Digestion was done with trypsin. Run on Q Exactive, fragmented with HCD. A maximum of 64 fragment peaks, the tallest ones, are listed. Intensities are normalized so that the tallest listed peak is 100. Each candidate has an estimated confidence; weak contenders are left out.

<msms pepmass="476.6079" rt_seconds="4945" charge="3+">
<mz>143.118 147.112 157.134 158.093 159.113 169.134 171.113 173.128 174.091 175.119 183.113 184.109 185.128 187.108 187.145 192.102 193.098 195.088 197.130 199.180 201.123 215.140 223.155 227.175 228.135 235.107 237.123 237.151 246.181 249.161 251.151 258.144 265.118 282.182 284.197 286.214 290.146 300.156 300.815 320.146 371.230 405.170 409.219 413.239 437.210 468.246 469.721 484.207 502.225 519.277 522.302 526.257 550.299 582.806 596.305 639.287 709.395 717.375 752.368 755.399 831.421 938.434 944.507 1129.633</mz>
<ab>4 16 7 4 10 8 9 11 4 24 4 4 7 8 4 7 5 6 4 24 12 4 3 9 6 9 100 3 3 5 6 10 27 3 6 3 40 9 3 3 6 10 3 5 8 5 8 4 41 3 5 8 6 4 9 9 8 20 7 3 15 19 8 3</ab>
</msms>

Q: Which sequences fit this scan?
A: LSVALINPTDKEK
Probability: 0.99
Next best: none

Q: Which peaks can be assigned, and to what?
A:
ion	m/z
y1	147.112
a2	173.128
b2-H2O	183.113
b2	201.123
y2-H2O	258.144
b3-H2O	282.182
b4	371.230
y4	519.277
y6	717.375
y7	831.421
y8	944.507
Further peaks fit a co-eluting peptide: TYIIGELHPDDR (3+), giving y1 175.119, b2 265.118, y2 290.146, y3 405.170, y4 502.225, y5 639.287, y6 752.368, y8 938.434